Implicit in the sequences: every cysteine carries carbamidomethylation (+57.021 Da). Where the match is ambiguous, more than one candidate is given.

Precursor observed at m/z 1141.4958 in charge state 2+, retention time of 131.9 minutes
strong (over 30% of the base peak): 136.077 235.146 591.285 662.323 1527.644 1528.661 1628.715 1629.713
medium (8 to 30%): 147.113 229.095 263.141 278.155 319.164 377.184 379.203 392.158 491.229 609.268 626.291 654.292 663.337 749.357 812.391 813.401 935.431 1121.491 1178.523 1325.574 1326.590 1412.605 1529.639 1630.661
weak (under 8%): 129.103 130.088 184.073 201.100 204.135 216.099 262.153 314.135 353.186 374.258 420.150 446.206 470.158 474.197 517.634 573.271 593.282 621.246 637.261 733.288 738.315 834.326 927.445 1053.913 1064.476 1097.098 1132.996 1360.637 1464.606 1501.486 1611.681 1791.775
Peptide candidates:
#1 YVNNYTN[Deamidated]SFGGEWSAPDTMK [99%]
Modifications: deamidation on N7
Chemical formula: C101H140N24O35S
Theoretical neutral mass: 2280.9634 Da
From protein: Tripartite motif-containing protein 29 (TRIM29, Q14134)
Species: Homo sapiens
Explained peaks: 147.11 y1 | 278.16 y2 | 379.20 y3 | 591.29 y5 | 662.32 y6 | 749.36 y7 | 935.43 y8 | 1064.48 y9 | 1121.49 y10 | 1178.52 y11 | 1325.57 y12 | 1412.61 y13 | 1527.64 y14 | 1628.72 y15 | 1791.78 y16 | 263.14 b2 | 377.18 b3 | 491.23 b4 | 654.29 b5 | 129.10 y1-H2O | 130.09 y1-NH3 | 573.27 y5-H2O | 1611.68 y15-NH3 | 474.20 b4-NH3 | 637.26 b5-NH3 | 738.32 b6-NH3 | 235.15 a2 | 1133.00 p-NH3++ | 201.10 int. NN-CO | 229.10 int. NN | 314.14 int. PDT | 392.16 int. NNY | 136.08 imm(Y) | 1629.71 y15 isotope

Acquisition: The sample was sourced from Homo sapiens. Recorded for this sample: strain: HMEC; material: cell line. Digestion was done with trypsin. Ions fragmented via HCD.